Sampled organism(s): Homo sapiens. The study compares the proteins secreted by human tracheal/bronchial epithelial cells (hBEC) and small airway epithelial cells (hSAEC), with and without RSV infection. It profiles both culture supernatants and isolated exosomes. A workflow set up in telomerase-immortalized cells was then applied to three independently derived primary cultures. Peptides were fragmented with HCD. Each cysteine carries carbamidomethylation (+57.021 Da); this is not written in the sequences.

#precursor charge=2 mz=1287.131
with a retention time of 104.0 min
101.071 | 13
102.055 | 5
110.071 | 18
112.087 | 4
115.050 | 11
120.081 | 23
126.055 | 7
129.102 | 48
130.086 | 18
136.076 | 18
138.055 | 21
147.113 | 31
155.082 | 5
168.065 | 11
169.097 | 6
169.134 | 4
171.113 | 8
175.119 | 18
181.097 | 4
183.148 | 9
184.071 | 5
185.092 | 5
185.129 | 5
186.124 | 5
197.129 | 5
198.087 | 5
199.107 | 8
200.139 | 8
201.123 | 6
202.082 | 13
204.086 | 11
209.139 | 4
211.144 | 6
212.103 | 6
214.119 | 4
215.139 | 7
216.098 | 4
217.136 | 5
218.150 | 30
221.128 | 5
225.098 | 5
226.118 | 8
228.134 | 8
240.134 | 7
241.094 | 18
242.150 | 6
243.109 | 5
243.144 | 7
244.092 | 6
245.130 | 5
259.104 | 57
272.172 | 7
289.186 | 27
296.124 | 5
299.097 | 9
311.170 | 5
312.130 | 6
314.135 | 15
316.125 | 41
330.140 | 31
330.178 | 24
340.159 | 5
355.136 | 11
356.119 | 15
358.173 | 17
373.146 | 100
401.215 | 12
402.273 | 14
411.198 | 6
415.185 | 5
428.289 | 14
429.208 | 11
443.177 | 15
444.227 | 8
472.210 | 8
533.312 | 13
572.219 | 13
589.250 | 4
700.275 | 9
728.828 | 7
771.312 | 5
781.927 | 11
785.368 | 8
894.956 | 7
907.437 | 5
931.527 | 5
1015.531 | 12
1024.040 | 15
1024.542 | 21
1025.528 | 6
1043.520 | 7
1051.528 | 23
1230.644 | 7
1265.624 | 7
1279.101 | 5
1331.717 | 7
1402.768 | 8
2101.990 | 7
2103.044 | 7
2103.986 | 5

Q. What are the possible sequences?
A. {"(+43.01)-ASGGGVPTDEEQATGLEREIMLAAK": "99%"}

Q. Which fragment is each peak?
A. 101.071 (imm Q), 102.055 (imm E), 112.087 (imm R-NH3), 115.050 (b1), 129.102 (y1-H2O), 130.086 (y1-NH3), 147.113 (y1), 184.071 (b2-H2O), 200.139 (y2-H2O), 201.123 (y2-NH3), 202.082 (b2), 214.119 (internal GGV), 218.150 (y2), 241.094 (b3-H2O), 259.104 (b3), 289.186 (y3), 296.124 (internal PTD-H2O), 311.170 (internal GGVP), 314.135 (internal PTD), 316.125 (b4), 355.136 (b5-H2O), 358.173 (internal QATG), 373.146 (b5), 402.273 (y4), 443.177 (internal PTDE), 472.210 (b6), 533.312 (y5), 572.219 (internal PTDEE), 700.275 (internal PTDEEQ), 894.956 (y16^2+), 1051.528 (y19^2+), 1402.768 (y13)

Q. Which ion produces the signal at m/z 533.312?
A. mz=533.312; ion=y5; description=the last 5 residues (MLAAK), charge 1+

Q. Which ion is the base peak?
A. m/z 373.146 corresponds to b5, i.e. the first 5 residues (ASGGG), charge 1+.

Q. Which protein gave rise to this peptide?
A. Cytochrome c oxidase subunit 5B, mitochondrial (COX5B, P10606), residues 32 to 56.

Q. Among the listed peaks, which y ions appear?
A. y1, y2, y3, y4, y5, y13, y16 and y19.